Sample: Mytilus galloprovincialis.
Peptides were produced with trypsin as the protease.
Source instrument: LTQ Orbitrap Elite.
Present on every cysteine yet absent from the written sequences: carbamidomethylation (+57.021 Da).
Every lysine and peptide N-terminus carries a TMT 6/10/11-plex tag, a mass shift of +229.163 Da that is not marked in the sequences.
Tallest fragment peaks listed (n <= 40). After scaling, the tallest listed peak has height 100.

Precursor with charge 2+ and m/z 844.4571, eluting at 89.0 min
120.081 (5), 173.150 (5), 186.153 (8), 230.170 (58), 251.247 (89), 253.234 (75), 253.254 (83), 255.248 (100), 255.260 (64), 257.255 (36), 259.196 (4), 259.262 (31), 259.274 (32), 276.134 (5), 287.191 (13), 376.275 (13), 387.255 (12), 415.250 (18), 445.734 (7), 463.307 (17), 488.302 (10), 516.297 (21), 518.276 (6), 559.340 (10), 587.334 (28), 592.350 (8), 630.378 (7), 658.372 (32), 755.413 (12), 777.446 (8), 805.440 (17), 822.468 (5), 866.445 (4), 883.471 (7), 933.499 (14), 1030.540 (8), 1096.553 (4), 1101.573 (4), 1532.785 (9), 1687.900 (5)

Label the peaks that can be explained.
120.081	F immonium
230.170	cleaved tag
259.196	a1
287.191	b1
376.275	y1
387.255	a2
415.250	b2
463.307	y2
488.302	a3
516.297	b3
559.340	a4
587.334	b4
592.350	y3
630.378	a5
658.372	b5
755.413	y4
777.446	a6
805.440	b6
866.445	y5-NH3
883.471	y5
933.499	b7
1030.540	y6
1096.553	b8
1101.573	y7
1687.900	p

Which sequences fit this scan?
- GQTAAFQYESK, probability 0.99

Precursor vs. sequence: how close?
The error is +0.8 ppm, given a calculated m/z of 844.4564.